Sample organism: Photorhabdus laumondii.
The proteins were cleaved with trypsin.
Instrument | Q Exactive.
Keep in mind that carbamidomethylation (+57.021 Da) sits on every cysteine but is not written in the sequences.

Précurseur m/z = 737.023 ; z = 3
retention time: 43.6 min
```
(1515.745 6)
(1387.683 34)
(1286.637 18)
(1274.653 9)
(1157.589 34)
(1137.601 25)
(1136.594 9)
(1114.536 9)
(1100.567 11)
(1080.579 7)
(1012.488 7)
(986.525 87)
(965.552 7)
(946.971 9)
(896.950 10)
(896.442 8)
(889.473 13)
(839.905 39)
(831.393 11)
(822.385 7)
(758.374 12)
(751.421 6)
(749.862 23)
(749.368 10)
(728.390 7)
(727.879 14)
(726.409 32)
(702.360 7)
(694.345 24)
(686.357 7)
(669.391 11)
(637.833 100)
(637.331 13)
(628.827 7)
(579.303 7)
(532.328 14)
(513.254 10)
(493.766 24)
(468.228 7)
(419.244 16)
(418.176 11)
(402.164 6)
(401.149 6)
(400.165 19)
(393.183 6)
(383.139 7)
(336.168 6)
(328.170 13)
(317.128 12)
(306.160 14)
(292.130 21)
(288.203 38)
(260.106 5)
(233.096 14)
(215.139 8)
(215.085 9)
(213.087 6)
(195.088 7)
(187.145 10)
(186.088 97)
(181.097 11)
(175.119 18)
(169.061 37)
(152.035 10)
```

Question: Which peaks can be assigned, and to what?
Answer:
* 175.12 = y1 +R
* 306.16 = y2 +M
* 419.24 = y3 +I
* 532.33 = y4 +I
* 669.39 = y5 +H
* 726.41 = y6 +G
* 889.47 = y7 +Y
* 986.53 = y8 +P
* 493.77 = y8++
* 1100.57 = y9 +N
* 1157.59 = y10 +G
* 579.30 = y10++
* 1286.64 = y11 +E
* 1387.68 = y12 +T
* 1515.75 = y13 +Q
* 758.37 = y13++
* 839.91 = y14++ +Y
* 896.44 = y15++ +I
* 946.97 = y16++ +T
* 1012.49 = y17++ +M
* 186.09 = b2 +GQ
* 317.13 = b3 +M
* 418.18 = b4 +T
* 822.39 = b7 +IYQ
* 749.37 = y13-H2O++
* 749.86 = y13-NH3++
* 831.39 = y14-NH3++
* 169.06 = b2-NH3
* 400.17 = b4-H2O
* 401.15 = b4-NH3
* 513.25 = b5-H2O
* 187.15 = int(TI-CO)
* 195.09 = int(GH)
* 215.09 = int(MT-H2O)
* 215.14 = int(TI)
* 233.10 = int(MT)
* 260.11 = int(QM)
* 292.13 = int(YQ)
* 393.18 = int(YQT)
* 402.16 = int(TEGN)
* 896.95 = y15++ M+1

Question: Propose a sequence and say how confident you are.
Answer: GQMTIYQTEGNPYGHIIMR (prob. 0.99)

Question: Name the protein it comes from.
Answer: Phospho-2-dehydro-3-deoxyheptonate aldolase (GPY51_01940, A0A6L9JFW6), residues 215 to 233.

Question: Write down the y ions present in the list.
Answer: y1, y2, y3, y4, y5, y6, y7, y8, y9, y10, y11, y12, y13, y14, y15, y16 and y17.

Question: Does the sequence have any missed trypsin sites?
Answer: Zero missed sites.

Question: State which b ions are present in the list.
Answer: b2, b3, b4 and b7.